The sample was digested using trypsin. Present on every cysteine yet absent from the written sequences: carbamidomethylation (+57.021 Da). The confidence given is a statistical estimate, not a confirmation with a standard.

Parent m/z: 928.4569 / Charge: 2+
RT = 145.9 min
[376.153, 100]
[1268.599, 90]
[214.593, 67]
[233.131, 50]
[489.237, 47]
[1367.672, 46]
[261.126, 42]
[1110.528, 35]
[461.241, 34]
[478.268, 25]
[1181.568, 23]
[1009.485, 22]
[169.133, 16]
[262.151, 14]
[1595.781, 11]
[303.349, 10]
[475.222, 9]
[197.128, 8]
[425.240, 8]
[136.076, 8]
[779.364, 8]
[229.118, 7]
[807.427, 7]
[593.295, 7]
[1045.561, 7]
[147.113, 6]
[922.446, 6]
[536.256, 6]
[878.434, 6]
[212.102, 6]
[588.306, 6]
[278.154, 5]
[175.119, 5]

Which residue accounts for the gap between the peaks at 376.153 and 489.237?
The residue mass of leucine or isoleucine (L/I) is 113.084, which matches the gap of 113.084.

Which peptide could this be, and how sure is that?
M[+15.9949]IDIVSATSDTIDSLMK
Estimated confidence: almost certain, 99%
Runners-up: nothing close

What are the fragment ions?
y1 147.11, b2-CH4SO 197.13, internal-ID 229.12, a2 233.13, b2 261.13, y2 278.15, b3 376.15, b4-CH4SO 425.24, y4-NH3 461.24, y4 478.27, b4 489.24, b5 588.31, y5 593.30, y7 807.43, y8 922.45, y9 1009.49, y10 1110.53, y11 1181.57, y12 1268.60, y13 1367.67, y15 1595.78